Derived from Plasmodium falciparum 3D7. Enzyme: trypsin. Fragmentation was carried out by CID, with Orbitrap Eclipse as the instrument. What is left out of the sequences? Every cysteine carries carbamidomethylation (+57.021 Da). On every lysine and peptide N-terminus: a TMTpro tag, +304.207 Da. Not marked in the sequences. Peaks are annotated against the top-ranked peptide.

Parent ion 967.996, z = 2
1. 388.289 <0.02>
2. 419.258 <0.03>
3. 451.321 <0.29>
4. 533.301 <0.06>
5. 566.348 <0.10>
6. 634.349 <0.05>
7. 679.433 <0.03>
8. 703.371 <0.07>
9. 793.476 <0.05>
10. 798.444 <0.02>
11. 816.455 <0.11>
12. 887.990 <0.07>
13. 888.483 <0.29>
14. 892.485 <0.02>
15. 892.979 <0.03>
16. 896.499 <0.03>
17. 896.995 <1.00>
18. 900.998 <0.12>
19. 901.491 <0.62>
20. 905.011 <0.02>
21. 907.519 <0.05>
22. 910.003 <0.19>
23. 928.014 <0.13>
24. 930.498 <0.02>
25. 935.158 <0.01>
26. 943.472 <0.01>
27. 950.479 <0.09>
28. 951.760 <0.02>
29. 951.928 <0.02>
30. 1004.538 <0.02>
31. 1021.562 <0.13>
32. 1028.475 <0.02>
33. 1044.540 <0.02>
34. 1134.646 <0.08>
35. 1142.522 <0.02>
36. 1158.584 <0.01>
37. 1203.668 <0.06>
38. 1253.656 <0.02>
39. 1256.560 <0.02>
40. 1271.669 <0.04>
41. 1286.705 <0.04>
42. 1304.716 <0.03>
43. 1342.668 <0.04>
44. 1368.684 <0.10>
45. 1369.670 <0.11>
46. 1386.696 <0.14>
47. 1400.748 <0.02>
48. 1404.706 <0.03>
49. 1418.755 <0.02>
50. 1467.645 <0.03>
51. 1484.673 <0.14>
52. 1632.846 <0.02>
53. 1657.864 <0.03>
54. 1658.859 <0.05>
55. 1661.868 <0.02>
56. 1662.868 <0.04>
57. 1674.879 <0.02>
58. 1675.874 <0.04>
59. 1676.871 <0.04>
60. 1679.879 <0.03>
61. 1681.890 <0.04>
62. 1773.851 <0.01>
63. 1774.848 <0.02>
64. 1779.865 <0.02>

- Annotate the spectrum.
  y(1) +K (451.321), y(2) +D (566.348), y(3) +I (679.433), y(4) +N (793.476), y(5) +N (907.519), y(6) +N (1021.562), y(7) +I (1134.646), b(1) +N (419.258), b(2) +N (533.301), b(3) +T (634.349), b(6) +S[Phospho]IN (1028.475), b(7) +N (1142.522), b(8) +N (1256.560), b(10) +ID (1484.673), y(6)-NH3 (1004.538), y(8)-H3PO4 (1203.668), y(9)-H3PO4 (1304.716), y(10)-H3PO4 (1418.755), b(4)-H3PO4 (703.371), b(5)-H3PO4 (816.455), b(6)-H3PO4 (930.498), b(7)-H3PO4 (1044.540), b(8)-H3PO4 (1158.584), b(9)-H3PO4 (1271.669), b(10)-H3PO4 (1386.696), b(10)-NH3 (1467.645)

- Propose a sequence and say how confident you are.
  NNTS[Phospho]INNNIDK (confidence 99%)

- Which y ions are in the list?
  y1, y2, y3, y4, y5, y6 and y7.

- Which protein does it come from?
  ADP-ribosylation factor GTPase-activating protein, putative (PF3D7_0526200.1, C0H4G3), residues 269 to 279; number of other genes with the same peptide: 1.